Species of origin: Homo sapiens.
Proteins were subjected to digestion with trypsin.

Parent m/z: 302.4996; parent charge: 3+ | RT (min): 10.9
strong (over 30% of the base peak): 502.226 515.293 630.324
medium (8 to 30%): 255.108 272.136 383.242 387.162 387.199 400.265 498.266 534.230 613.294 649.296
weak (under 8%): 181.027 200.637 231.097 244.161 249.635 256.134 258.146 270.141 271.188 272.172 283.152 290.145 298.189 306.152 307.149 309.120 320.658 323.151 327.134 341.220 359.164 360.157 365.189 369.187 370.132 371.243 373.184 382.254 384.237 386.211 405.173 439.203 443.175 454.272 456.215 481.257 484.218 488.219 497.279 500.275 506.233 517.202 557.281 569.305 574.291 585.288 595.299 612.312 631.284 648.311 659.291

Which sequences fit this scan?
{"KFDDRPK": 0.90}

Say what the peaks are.
y3^2: 200.64
y2: 244.16
y4-NH3^2: 249.64
y4^2: 258.15
DR internal: 272.14
y5-NH3^2: 307.15
b5-NH3^2: 323.15
DRP internal: 369.19
b3-H2O: 373.18
y3-H2O: 382.25
y3-NH3: 383.24
DDR internal: 387.16
y3: 400.27
DDRP internal: 484.22
b4-H2O: 488.22
y4-H2O: 497.28
y4-NH3: 498.27
b4: 506.23
y4: 515.29
FDDR internal: 534.23
y5-H2O: 612.31
y5-NH3: 613.29
y5: 630.32

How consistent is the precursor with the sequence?
The calculated m/z is 302.4995, so the error is +0.3 ppm.